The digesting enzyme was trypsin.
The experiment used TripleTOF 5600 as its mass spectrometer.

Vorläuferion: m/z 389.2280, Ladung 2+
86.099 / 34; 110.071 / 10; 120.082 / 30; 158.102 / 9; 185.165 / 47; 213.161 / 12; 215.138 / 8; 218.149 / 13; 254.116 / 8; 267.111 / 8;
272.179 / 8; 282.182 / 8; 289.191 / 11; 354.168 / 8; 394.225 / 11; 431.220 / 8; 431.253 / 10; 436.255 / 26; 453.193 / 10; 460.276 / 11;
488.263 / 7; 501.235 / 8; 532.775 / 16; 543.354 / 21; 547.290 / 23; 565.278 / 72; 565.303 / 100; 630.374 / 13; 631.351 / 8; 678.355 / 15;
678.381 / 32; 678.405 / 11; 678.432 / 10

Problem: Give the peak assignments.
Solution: {"y(2)+ +AK": 218.149, "y(3)+ +A": 289.191, "y(4)+ +F": 436.255, "y(5)+ +E": 565.303, "y(6)+ +I": 678.381, "b(2)+ +VI": 213.161, "b(6)+": 631.351, "y(5)-H2O+": 547.290, "a(2)+": 185.165, "Imm-L/I": 86.099, "Imm-F": 120.082}

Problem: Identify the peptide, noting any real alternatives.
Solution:
- VIEFAAK (almost certain)

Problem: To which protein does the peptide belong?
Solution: Condensin complex subunit 3 (NCAPG, Q9BPX3), residues 68 to 74.

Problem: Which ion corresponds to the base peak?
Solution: m/z 565.303 represents y(5)+, namely the last 5 residues (EFAAK), charge 1+.

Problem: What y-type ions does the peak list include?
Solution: y2, y3, y4, y5 and y6.

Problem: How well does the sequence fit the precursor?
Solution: The calculated m/z equals 389.2289; accordingly, the error equals -2.3 ppm.